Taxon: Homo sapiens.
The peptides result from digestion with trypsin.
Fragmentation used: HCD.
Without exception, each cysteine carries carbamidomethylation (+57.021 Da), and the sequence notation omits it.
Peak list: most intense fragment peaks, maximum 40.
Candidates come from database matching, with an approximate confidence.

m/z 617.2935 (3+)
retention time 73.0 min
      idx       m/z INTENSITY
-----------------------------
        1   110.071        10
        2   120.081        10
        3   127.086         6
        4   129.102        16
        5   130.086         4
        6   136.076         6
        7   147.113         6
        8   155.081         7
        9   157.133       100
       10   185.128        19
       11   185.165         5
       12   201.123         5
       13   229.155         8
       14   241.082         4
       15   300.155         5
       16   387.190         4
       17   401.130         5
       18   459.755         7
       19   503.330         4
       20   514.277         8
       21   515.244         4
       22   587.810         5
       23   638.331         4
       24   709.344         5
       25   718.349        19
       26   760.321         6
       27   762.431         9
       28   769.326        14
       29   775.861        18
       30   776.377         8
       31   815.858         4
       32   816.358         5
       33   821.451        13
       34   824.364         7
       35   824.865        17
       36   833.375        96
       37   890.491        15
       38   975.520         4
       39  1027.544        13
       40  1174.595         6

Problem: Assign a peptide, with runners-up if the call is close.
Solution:
- AIDDCTFHQCVRLSK (high)

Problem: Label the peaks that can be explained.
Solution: y_1 (147.11); y_4 (503.33); y_6 (762.43); y_7 (890.49); y_8 (1027.54); y_8(2+) (514.28); y_9(2+) (587.81); y_10(2+) (638.33); y_11(2+) (718.35); y_12(2+) (775.86); y_13(2+) (833.38); b_2 (185.13); b_3 (300.16); y_1-H2O (129.10); y_1-NH3 (130.09); y_11-H2O(2+) (709.34); y_13-H2O(2+) (824.36); y_13-NH3(2+) (824.87); a_2 (157.13); int. LS (201.12); H immonium (110.07); F immonium (120.08)

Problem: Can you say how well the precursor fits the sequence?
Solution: Calculation gives m/z 617.2943, hence an error of -1.3 ppm.